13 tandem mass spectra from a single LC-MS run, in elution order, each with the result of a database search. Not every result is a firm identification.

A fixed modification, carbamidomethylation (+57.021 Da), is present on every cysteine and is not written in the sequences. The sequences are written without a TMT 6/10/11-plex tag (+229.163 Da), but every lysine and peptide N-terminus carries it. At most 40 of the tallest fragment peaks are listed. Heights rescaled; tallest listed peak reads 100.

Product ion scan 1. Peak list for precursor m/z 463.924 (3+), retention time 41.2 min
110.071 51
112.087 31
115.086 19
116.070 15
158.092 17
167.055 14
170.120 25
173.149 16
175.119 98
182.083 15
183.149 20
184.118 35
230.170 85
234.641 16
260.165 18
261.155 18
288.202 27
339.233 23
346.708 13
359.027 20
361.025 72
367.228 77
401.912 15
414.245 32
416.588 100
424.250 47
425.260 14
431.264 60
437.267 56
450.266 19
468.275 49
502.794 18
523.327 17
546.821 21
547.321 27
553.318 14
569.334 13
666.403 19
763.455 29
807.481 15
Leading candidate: HTPLRTS(ph)LR, probability 80% / HTPLRT(ph)SLR, probability 15%
Protein match: Protein TANC2 (TANC2, Q9HCD6)
Fragment matches for the leading candidate: imm H (110.071), imm R-NH3 (112.087), y1-NH3 (158.092), y1 (175.119), b1²⁺ (184.118), tag ion (230.170), b2²⁺ (234.641), y2 (288.202), a1 (339.233), b1 (367.228), p-H3PO4³⁺ (431.264), b2-H2O (450.266), b2 (468.275), b7-H3PO4²⁺ (502.794), b3-H2O (547.321)

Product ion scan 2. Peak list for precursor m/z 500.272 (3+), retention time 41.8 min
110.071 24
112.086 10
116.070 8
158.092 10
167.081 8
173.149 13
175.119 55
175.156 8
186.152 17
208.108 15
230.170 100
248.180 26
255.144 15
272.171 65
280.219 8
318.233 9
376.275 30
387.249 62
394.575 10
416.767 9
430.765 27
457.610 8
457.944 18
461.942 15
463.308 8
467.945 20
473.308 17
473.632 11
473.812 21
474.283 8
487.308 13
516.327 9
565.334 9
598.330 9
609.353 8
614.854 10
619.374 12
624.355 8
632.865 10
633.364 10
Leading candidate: KADSLSS(ph)PR, probability 95%
Modified residues: phosphorylation on S7 | Protein match: Bridge-like lipid transfer protein family member 3A (BLTP3A, Q6BDS2)
Fragment matches: imm R-NH3 (112.086), y1-NH3 (158.092), y1 (175.119), tag ion (230.170), y2-NH3 (255.144), y2 (272.171), b3²⁺ (387.249), b4²⁺ (430.765), b5²⁺ (487.308), b7-H3PO4²⁺ (565.334)

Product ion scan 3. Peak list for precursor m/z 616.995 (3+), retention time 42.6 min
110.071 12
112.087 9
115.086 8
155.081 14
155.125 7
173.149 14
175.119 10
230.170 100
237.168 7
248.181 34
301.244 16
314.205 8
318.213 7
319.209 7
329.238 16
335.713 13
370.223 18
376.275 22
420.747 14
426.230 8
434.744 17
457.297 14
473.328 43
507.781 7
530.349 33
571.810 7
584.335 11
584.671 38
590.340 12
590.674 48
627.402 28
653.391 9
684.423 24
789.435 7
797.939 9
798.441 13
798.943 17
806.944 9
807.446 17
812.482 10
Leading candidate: VQGRS(ph)EAGAGPGPK, probability 99%
Modified residues: phosphorylation on S5 | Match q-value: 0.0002 | Protein match: Immortalization up-regulated protein (IMUP, Q9GZP8)
Fragment matches: imm R-NH3 (112.087), internal GP (155.081), tag ion (230.170), y2²⁺ (237.168), a1 (301.244), y4²⁺ (314.205), b1 (329.238), b4²⁺ (335.713), b5-H3PO4²⁺ (370.223), y1 (376.275), b6-H3PO4²⁺ (434.744), b2 (457.297), y2 (473.328), y3 (530.349), p-H3PO4³⁺ (584.335), y4 (627.402), b4-NH3 (653.391), y5 (684.423), y7 (812.482)

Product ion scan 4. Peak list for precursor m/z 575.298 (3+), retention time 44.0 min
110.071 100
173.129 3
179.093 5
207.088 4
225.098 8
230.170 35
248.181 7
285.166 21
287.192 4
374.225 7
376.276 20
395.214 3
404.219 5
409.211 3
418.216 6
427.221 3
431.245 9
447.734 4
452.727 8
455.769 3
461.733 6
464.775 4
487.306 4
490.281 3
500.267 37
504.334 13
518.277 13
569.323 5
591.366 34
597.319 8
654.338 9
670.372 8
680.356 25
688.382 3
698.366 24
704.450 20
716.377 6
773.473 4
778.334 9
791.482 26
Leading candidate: GSGS(ph)PTHSLSQK, probability 95%
Modified residues: phosphorylation on S4 | Protein match: Protein PIMREG (PIMREG, Q9BSJ6)
Fragment matches: imm H (110.071), internal HS-H2O (207.088), internal HS (225.098), tag ion (230.170), b1 (287.192), b2 (374.225), y1 (376.276), b7-H3PO4²⁺ (418.216), b3 (431.245), y6-H2O²⁺ (455.769), b8-H3PO4²⁺ (461.733), y6²⁺ (464.775), y2-NH3 (487.306), b4-H3PO4 (500.267), y2 (504.334), b9-H3PO4²⁺ (518.277), y3 (591.366), b5-H3PO4 (597.319), b6-H3PO4 (698.366), y4 (704.450), y5-H2O (773.473), b6-H2O (778.334), y5 (791.482)

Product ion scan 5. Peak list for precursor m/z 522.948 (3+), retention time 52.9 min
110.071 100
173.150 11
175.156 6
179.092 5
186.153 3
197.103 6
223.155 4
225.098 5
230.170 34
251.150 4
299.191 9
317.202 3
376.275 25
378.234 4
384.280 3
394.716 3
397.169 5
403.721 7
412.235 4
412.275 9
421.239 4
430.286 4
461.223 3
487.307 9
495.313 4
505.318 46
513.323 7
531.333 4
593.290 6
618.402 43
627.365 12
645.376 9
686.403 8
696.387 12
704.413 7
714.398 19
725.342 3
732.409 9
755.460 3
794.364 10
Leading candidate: S(ph)LTNSHLEK, probability 55% / SLT(ph)NSHLEK, probability 25% / SLTNS(ph)HLEK, probability 15%
Protein match: Sodium-coupled neutral amino acid symporter 1 (SLC38A1, Q9H2H9)
Fragment matches for the leading candidate: imm H (110.071), internal SH-CO (197.103), internal HL-CO (223.155), internal SH (225.098), tag ion (230.170), internal HL (251.150), y1 (376.275), y4²⁺ (378.234), b1 (397.169), b2-H3PO4 (412.275), y2-H2O (487.307), y2 (505.318), b3-H3PO4 (513.323), b3-H2O (593.290), y3 (618.402), b4-H3PO4 (627.365), b5-H3PO4 (714.398), b4 (725.342), y4 (755.460), b5-H2O (794.364)

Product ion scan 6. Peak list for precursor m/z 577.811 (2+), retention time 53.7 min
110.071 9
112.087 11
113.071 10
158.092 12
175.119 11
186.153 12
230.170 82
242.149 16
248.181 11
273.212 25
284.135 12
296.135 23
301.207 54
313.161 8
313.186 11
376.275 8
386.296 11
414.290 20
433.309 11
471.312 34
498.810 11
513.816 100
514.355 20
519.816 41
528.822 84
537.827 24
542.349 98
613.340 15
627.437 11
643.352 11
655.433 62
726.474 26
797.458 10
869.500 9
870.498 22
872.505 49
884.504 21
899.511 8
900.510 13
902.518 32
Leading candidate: AIGALASS(ph)R, probability 65% / AIGALAS(ph)SR, probability 35%
Protein match: Leucine zipper protein 1 (LUZP1, Q86V48)
Fragment matches for the leading candidate: imm R-NH3 (112.087), y1-NH3 (158.092), y1 (175.119), tag ion (230.170), internal IGA (242.149), a1 (273.212), b1 (301.207), internal GALA (313.186), a2 (386.296), b2 (414.290), b3 (471.312), a4 (514.355), p-H3PO4²⁺ (528.822), b4 (542.349), a5 (627.437), y7-H3PO4 (643.352), b5 (655.433), b6 (726.474)

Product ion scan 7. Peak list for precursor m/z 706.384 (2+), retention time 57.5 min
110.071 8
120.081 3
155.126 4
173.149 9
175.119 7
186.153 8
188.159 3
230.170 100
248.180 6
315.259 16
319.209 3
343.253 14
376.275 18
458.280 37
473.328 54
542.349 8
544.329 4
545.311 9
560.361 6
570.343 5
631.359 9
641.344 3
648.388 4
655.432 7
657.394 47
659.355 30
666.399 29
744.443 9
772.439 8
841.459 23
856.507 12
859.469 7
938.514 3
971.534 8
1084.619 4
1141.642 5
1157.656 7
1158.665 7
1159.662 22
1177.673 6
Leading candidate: IDSNIS(ph)PK, probability 99%
Modified residues: phosphorylation on S6 | Protein match: ESF1 homolog (ESF1, Q9H501)
Fragment matches: tag ion (230.170), a1 (315.259), b1 (343.253), y1 (376.275), b2 (458.280), y2 (473.328), y3-H3PO4 (542.349), b3 (545.311), a4 (631.359), b4-H2O (641.344), y4-H3PO4 (655.432), p-H3PO4²⁺ (657.394), b4 (659.355), a5 (744.443), b5 (772.439), b6-H3PO4 (841.459), y6-H3PO4 (856.507), b7-H3PO4 (938.514), y7-H3PO4 (971.534)

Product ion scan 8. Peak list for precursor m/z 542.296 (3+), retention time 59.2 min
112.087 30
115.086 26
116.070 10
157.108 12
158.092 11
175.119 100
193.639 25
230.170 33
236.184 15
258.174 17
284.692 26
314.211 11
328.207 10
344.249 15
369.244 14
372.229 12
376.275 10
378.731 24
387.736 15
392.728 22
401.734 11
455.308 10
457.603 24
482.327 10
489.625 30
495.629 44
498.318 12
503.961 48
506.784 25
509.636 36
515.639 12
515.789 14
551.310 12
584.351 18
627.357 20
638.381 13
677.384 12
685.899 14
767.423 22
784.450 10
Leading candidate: RLS(ph)SEVEALRR, probability 80% / RLSS(ph)EVEALRR, probability 20%
Protein match: Desmoplakin (DSP, P15924)
Fragment matches for the leading candidate: imm R-NH3 (112.087), y1-H2O (157.108), y1-NH3 (158.092), y1 (175.119), b1²⁺ (193.639), tag ion (230.170), y4²⁺ (258.174), b3-H3PO4²⁺ (284.692), b4-H3PO4²⁺ (328.207), y6²⁺ (372.229), b5-H3PO4²⁺ (392.728), b2-NH3 (482.327), y4-NH3 (498.318), b7-H3PO4²⁺ (506.784), p-H3PO4³⁺ (509.636), y5-NH3 (627.357), b5-H3PO4 (784.450)

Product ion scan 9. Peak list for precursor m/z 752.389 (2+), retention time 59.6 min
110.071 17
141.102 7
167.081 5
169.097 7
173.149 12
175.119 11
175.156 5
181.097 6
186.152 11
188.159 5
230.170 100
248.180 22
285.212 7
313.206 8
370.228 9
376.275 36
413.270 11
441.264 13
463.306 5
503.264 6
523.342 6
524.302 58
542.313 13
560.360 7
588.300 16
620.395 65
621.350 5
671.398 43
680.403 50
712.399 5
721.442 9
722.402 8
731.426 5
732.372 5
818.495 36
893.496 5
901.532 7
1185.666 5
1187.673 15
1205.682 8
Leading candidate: M(ox)GAT(ph)PTPFK, probability 99%
Modified residues: oxidation on M1 and phosphorylation on T4 | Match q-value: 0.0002 | Protein match: Tight junction protein 2 (TJP2, Q9UDY2)
Fragment matches: tag ion (230.170), b2-CH4SO (370.228), y1 (376.275), b3-CH4SO (441.264), y2 (523.342), b4-H3PO4 (588.300), y3 (620.395), y4 (721.442), y5 (818.495), y6-H3PO4 (901.532)

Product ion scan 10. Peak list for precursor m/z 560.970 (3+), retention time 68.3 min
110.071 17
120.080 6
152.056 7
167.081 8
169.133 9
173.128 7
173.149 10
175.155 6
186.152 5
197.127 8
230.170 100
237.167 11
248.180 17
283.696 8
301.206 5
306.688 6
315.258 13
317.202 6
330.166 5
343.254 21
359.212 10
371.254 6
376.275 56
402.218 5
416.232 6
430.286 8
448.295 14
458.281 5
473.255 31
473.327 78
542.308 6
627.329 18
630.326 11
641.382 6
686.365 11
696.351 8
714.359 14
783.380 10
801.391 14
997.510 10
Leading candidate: EGGPGSSLT(ph)LPK, probability 95%
Modified residues: phosphorylation on T9 | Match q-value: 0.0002 | Protein match: Pleckstrin homology domain-containing family H member 1 (PLEKHH1, Q9ULM0)
Fragment matches: tag ion (230.170), y2²⁺ (237.167), b1 (359.212), y1 (376.275), b2 (416.232), b3 (473.255), y2 (473.327), b5 (627.329), a6 (686.365), b6-H2O (696.351), b6 (714.359), b7-H2O (783.380), b7 (801.391), b9-H3PO4 (997.510)

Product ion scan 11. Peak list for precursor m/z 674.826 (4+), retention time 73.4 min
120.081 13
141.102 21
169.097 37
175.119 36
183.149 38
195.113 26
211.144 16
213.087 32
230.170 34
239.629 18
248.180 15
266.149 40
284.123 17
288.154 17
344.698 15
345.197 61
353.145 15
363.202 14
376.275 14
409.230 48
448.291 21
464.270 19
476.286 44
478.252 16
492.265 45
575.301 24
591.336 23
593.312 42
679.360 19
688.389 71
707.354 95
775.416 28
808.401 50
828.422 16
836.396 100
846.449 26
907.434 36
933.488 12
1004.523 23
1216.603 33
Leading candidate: DFTNEAPPAPLPDASASPLS(ph)PHR, probability 99%
Modified residues: phosphorylation on S20 | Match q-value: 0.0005 | Protein match: Myosin phosphatase Rho-interacting protein (MPRIP, Q6WCQ1)
Fragment matches: imm F (120.081), internal AP-CO (141.102), internal AP (169.097), y1 (175.119), internal PL-CO (183.149), internal PP (195.113), internal PL (211.144), internal PD (213.087), tag ion (230.170), y4-H3PO4²⁺ (239.629), internal APP (266.149), internal PDA (284.123), y6-H3PO4²⁺ (344.698), b1 (345.197), internal PPAP (363.202), y3 (409.230), a2 (464.270), internal PPAPL (476.286), y4-H3PO4 (478.252), b2 (492.265), b3-H2O (575.301), y5-H3PO4 (591.336), b3 (593.312), a4 (679.360), y6-H3PO4 (688.389), b4 (707.354), y7-H3PO4 (775.416), a5 (808.401), b5 (836.396), y8-H3PO4 (846.449), b6 (907.434), y9-H3PO4 (933.488), y10-H3PO4 (1004.523), y12-H3PO4 (1216.603)

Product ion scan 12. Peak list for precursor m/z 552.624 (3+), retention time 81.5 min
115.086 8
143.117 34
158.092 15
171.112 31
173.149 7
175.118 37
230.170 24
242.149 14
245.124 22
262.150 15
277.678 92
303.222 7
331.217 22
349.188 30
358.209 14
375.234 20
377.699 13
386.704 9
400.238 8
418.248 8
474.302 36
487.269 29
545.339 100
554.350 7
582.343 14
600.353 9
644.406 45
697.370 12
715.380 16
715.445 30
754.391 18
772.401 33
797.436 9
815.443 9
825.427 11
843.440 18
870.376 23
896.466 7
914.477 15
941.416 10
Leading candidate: TSS(ph)LDGAAVAVLSR, probability 95% / TS(ph)SLDGAAVAVLSR, probability 5%
Modified residues: phosphorylation on S3 | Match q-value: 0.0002 | Protein match: Rho GTPase-activating protein 22 (ARHGAP22, Q7Z5H3)
Fragment matches for the leading candidate: internal AV-CO (143.117), y1-NH3 (158.092), internal AV (171.112), y1 (175.118), tag ion (230.170), internal AAV (242.149), y2-NH3 (245.124), y2 (262.150), a1 (303.222), b1 (331.217), y3-NH3 (358.209), y3 (375.234), b2-H2O (400.238), b2 (418.248), y4 (474.302), b3-H3PO4 (487.269), y5 (545.339), b4-H3PO4 (600.353), y6 (644.406), b5-H3PO4 (715.380), y7 (715.445), b6-H3PO4 (772.401), b7-H3PO4 (843.440), b6 (870.376), b8-H3PO4 (914.477), b7 (941.416)

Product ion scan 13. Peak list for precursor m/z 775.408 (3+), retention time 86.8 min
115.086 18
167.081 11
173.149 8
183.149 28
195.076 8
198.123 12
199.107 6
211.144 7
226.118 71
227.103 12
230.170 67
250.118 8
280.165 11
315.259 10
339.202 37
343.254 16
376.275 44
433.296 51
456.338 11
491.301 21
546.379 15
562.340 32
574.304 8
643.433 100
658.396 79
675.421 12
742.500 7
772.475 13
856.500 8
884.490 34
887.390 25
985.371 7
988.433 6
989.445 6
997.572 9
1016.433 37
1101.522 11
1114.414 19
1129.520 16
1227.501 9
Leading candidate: LLSDPELSATES(ph)PLADK, probability 70% / LLSDPELS(ph)ATESPLADK, probability 15% / LLSDPELSAT(ph)ESPLADK, probability 10%
Protein match: Protein bicaudal C homolog 1 (BICC1, Q9H694)
Fragment matches for the leading candidate: tag ion (230.170), a1 (315.259), b1 (343.254), y1 (376.275), b2 (456.338), y2 (491.301), y3 (562.340), b4 (658.396), y4 (675.421), y5 (772.475), a6 (856.500), b6 (884.490), b7 (997.572)

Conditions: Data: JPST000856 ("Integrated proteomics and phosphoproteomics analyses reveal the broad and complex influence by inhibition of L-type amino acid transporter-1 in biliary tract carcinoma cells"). Sample source (organism): Homo sapiens. Sample conditions: strain: HuCCT1; material: biliary tract cancer cells; extract: IMAC phosphopeptide enrichment. The enzyme used for digestion was trypsin. These spectra were measured on Q Exactive.